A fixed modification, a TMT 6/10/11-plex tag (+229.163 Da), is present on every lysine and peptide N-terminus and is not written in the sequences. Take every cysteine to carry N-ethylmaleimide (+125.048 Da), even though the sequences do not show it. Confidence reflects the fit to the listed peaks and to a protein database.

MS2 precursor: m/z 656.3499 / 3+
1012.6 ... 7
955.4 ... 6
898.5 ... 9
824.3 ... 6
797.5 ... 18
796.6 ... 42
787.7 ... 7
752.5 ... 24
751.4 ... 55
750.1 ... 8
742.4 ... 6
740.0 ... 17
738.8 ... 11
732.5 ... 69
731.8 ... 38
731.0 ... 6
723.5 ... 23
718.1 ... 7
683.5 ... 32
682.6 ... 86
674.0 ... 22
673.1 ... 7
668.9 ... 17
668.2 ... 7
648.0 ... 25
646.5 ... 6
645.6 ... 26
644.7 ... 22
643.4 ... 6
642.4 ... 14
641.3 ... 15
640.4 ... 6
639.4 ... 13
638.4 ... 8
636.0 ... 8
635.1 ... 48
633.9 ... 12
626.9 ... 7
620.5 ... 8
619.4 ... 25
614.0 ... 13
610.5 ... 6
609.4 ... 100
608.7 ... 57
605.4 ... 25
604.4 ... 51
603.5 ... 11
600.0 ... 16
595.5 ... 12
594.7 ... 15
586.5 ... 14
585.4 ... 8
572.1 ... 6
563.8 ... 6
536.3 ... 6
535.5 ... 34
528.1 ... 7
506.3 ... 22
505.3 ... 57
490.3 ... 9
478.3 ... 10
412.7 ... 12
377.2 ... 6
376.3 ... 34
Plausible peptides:
  HTPQMMNFFVEK | almost certain, 99%
Precursor error: +3.5 ppm
Matched intensity: 47%
Cleavages seen: 7 of 11
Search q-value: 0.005
Protein match: 5-aminolevulinate synthase, non-specific, mitochondrial (Alas1, Q8VC19)
Residues: 580-591
Measured neutral mass: 1966.028 Da
Peptide ends: one end was not made by the enzyme
Residues the ladder does not order: H1-M5
Peak assignments:
1012.6 ... 7 y_6
955.4 ... 6 b_6
898.5 ... 9 y_5
824.3 ... 6 b_5
797.5 ... 18 ?
796.6 ... 42 b_11 2+
787.7 ... 7 ?
752.5 ... 24 y_4 M+1
751.4 ... 55 y_4
750.1 ... 8 ?
742.4 ... 6 ?
740.0 ... 17 ?
738.8 ... 11 ?
732.5 ... 69 ?
731.8 ... 38 b_10 2+
731.0 ... 6 ?
723.5 ... 23 ?
718.1 ... 7 ?
683.5 ... 32 ?
682.6 ... 86 b_9 2+
674.0 ... 22 ?
673.1 ... 7 ?
668.9 ... 17 ?
668.2 ... 7 ?
648.0 ... 25 ?
646.5 ... 6 ?
645.6 ... 26 ?
644.7 ... 22 ?
643.4 ... 6 ?
642.4 ... 14 ?
641.3 ... 15 ?
640.4 ... 6 ?
639.4 ... 13 ?
638.4 ... 8 ?
636.0 ... 8 ?
635.1 ... 48 ?
633.9 ... 12 ?
626.9 ... 7 ?
620.5 ... 8 ?
619.4 ... 25 ?
614.0 ... 13 ?
610.5 ... 6 ?
609.4 ... 100 ?
608.7 ... 57 b_8 2+
605.4 ... 25 y_3 M+1
604.4 ... 51 y_3
603.5 ... 11 ?
600.0 ... 16 b_8-H2O 2+
595.5 ... 12 ?
594.7 ... 15 ?
586.5 ... 14 y_3-H2O
585.4 ... 8 ?
572.1 ... 6 ?
563.8 ... 6 ?
536.3 ... 6 ?
535.5 ... 34 b_7 2+
528.1 ... 7 ?
506.3 ... 22 y_2 M+1
505.3 ... 57 y_2
490.3 ... 9 ?
478.3 ... 10 b_6 2+
412.7 ... 12 b_5 2+
377.2 ... 6 y_1 M+1
376.3 ... 34 y_1

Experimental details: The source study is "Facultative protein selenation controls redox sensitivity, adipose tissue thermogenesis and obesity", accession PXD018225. Species sampled: Mus musculus. Digestion enzyme: trypsin. Acquisition details: instrument LTQ Orbitrap Velos, fragmentation CID. Fragment tolerance: 0.5 m/z.